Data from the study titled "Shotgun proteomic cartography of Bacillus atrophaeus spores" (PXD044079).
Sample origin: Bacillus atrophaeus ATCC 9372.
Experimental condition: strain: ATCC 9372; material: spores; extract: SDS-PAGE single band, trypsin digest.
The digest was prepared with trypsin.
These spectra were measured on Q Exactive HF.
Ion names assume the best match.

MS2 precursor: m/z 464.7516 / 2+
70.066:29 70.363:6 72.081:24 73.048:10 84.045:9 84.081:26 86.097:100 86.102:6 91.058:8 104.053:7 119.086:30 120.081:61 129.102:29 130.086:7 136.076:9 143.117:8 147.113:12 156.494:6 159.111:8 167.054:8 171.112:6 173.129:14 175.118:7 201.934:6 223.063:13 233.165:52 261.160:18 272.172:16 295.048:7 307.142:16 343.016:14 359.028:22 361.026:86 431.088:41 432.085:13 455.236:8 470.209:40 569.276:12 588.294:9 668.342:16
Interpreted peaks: 72.08 imm. V | 84.08 imm. K-NH3 | 86.10 imm. L/I | 120.08 imm. F | 129.10 y1-H2O | 130.09 y1-NH3 | 136.08 imm. Y | 147.11 y1 | 233.17 a2 | 261.16 b2 | 307.14 y2 | 470.21 y3 | 569.28 y4 | 668.34 y5
Best match: FLVVYC[+57.0215]K (0.99)
Modifications: carbamidomethylation on C6
Chemical formula: C45H69N9O10S
Theoretical neutral mass: 927.4888 Da
Share of listed intensity explained: 52%
Backbone bonds with an ion: 5 of 6
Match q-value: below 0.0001
Species: Bacillus atrophaeus